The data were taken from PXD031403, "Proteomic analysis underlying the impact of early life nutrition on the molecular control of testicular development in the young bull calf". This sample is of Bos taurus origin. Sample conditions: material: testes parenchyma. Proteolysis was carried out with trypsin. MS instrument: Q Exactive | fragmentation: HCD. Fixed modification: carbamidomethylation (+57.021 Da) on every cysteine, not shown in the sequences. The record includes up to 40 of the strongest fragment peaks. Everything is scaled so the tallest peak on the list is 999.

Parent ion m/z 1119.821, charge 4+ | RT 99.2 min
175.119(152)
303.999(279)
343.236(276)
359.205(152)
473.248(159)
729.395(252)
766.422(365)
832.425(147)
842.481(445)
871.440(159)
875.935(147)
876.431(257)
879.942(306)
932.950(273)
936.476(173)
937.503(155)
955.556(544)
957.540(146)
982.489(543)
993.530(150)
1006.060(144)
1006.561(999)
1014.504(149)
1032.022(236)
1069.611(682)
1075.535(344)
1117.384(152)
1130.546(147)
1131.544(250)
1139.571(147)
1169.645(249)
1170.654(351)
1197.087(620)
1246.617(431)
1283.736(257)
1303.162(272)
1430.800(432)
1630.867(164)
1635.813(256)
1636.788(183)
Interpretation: THLYTLILNPDNSFEILVDQSVVNSGNLLHDM[Oxidation]TPPVNPSR - high
PTMs: oxidation on M32 | Molecular formula: C197H311N53O64S | Matched intensity: 59% | Cleavages seen: 20 of 39 | Species: Bos taurus
Interpreted peaks:
175.119(152) <y1>
303.999(279) <?>
343.236(276) <?>
359.205(152) <y3>
473.248(159) <y4>
729.395(252) <b6>
766.422(365) <y7>
832.425(147) <y15++>
842.481(445) <b7>
871.440(159) <?>
875.935(147) <y16++>
876.431(257) <y16++ iso1>
879.942(306) <b15++>
932.950(273) <y17++>
936.476(173) <b16++>
937.503(155) <?>
955.556(544) <b8>
957.540(146) <?>
982.489(543) <y18++>
993.530(150) <?>
1006.060(144) <?>
1006.561(999) <?>
1014.504(149) <y9>
1032.022(236) <y19++>
1069.611(682) <b9>
1075.535(344) <y20++>
1117.384(152) <?>
1130.546(147) <?>
1131.544(250) <?>
1139.571(147) <y21++>
1169.645(249) <?>
1170.654(351) <?>
1197.087(620) <y22++>
1246.617(431) <y23++>
1283.736(257) <?>
1303.162(272) <y24++>
1430.800(432) <?>
1630.867(164) <?>
1635.813(256) <?>
1636.788(183) <?>